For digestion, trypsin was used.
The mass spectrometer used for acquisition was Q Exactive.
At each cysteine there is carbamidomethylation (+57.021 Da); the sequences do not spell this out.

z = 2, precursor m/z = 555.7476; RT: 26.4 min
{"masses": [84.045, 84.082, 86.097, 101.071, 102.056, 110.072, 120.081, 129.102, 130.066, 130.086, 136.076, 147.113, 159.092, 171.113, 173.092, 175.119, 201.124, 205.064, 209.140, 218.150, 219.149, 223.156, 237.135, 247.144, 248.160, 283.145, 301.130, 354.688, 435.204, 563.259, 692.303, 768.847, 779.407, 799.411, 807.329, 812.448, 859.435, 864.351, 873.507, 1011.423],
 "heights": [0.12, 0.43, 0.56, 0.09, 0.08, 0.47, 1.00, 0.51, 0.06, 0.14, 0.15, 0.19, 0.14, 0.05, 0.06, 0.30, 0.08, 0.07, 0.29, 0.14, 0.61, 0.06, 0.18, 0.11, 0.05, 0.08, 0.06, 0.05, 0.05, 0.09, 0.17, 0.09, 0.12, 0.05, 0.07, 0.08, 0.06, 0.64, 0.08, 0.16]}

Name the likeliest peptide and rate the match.
VFGDEQMER - 99%

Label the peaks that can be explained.
84.045,imm. E-H2O
101.071,imm. Q
102.056,imm. E
120.081,imm. F
175.119,y1
219.149,a2
247.144,b2
435.204,y3
563.259,y4
692.303,y5
807.329,b7
864.351,y7
1011.423,y8

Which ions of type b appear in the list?
b2 and b7.

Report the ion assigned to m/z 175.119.
m/z 175.119 = y1; the last residue (R), charge 1+.